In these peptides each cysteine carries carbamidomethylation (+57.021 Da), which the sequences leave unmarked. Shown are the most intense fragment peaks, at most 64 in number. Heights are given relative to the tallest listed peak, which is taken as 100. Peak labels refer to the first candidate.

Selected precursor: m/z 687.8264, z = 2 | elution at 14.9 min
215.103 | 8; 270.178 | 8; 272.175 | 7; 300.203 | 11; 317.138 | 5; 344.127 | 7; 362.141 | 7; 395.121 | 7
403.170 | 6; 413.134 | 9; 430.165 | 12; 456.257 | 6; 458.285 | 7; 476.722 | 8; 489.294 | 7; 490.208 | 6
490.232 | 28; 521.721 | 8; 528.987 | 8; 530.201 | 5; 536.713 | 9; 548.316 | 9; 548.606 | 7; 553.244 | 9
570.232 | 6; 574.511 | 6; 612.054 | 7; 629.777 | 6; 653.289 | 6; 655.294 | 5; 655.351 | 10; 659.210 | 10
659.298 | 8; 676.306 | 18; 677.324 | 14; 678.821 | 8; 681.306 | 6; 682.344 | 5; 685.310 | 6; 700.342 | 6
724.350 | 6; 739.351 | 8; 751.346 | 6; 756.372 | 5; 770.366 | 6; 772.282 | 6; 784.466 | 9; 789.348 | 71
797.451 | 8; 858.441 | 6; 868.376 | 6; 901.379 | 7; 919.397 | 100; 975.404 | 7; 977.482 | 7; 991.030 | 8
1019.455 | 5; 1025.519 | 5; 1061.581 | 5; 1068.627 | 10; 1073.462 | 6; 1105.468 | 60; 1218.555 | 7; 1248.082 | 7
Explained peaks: 490.23 = y(4), 676.31 = y(5), 919.40 = y(7), 1105.47 = y(8), 553.24 = y(8)^2+, 1218.56 = y(9), 270.18 = b(3), 456.26 = b(4), 659.30 = y(5)-NH3, 901.38 = y(7)-H2O, 868.38 = b(7)-NH3, 678.82 = parent-H2O^2+, 344.13 = internal PMD, 530.20 = internal WPMD
Possible sequences:
  GVLWENWPMDK [almost certain]
Mods: none | Chemical formula: C64H91N15O17S | Precursor mass error: -4.0 ppm | Cleavages seen: 5 of 10 | Protein's organism: Mus musculus

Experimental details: Taxonomy: Mus musculus. Sample conditions: method: nanoLC-MS/MS, timsTOF Pro. Proteolysis: trypsin.